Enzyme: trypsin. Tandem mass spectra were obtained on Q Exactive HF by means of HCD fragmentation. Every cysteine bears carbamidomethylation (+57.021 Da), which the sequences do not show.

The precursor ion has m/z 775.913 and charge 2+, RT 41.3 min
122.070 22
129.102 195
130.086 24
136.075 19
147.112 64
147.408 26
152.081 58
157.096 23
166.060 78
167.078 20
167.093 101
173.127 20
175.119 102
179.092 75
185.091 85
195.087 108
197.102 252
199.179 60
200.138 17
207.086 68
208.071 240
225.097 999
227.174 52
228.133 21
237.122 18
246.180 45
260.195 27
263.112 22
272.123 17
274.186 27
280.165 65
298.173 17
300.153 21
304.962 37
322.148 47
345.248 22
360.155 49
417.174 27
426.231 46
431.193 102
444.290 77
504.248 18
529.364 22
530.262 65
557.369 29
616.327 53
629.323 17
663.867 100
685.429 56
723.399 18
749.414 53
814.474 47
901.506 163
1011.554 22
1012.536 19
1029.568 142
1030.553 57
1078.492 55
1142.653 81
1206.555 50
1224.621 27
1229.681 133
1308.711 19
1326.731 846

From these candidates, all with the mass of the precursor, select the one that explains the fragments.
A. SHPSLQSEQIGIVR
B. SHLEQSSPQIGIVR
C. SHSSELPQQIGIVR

Option A, SHPSLQSEQIGIVR.

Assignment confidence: 0.99
Peak identities: PS-CO internal at 157.096, y1 at 175.119, PS internal at 185.091, a2 at 197.102, b2-H2O at 207.086, b2 at 225.097, y2 at 274.186, PSL-H2O internal at 280.165, PSL internal at 298.173, b3 at 322.148, PSLQ internal at 426.231, y4 at 444.290, b5-H2O at 504.248, y5 at 557.369, y12²⁺ at 663.867, y6 at 685.429, y13-H2O²⁺ at 723.399, y7 at 814.474, y8 at 901.506, y9-H2O at 1011.554, y9-NH3 at 1012.536, y9 at 1029.568, y10 at 1142.653, y11 at 1229.681, y12-H2O at 1308.711, y12 at 1326.731